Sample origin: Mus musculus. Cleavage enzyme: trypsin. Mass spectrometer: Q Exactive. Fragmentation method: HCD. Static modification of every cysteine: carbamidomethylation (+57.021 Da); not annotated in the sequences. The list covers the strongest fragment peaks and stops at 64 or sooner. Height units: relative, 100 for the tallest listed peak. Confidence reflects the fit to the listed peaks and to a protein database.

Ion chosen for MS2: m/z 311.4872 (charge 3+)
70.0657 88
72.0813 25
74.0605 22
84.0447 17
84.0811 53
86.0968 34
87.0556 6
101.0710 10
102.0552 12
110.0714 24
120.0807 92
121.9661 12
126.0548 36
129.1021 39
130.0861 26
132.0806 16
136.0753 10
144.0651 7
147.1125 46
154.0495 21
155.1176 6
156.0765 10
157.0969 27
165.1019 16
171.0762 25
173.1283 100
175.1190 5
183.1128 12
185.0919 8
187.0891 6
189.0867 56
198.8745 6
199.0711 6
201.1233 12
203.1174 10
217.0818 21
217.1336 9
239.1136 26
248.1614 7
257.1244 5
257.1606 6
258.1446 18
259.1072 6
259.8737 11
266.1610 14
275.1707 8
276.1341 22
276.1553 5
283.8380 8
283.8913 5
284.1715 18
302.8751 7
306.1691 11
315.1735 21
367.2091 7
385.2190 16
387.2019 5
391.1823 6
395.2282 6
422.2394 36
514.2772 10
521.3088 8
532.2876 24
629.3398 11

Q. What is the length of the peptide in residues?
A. Peptide length = 8 residues.

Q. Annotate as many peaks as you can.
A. [(147.1125, "y1"), (74.0605, "y1^2"), (284.1715, "y2"), (385.2190, "y3"), (532.2876, "y4"), (629.3398, "y5"), (315.1735, "y5^2"), (217.0818, "b2"), (129.1021, "y1-H2O"), (130.0861, "y1-NH3"), (266.1610, "y2-H2O"), (367.2091, "y3-H2O"), (514.2772, "y4-H2O"), (306.1691, "y5-H2O^2"), (199.0711, "b2-H2O"), (189.0867, "a2"), (70.0657, "P immonium"), (84.0447, "E-H2O immonium"), (84.0811, "K-NH3 immonium"), (102.0552, "E immonium"), (110.0714, "H immonium"), (120.0807, "F immonium")]

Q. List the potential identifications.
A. SESPFTHK 99%

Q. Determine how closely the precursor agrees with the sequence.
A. The expected m/z is 311.4873, making the error -0.2 ppm.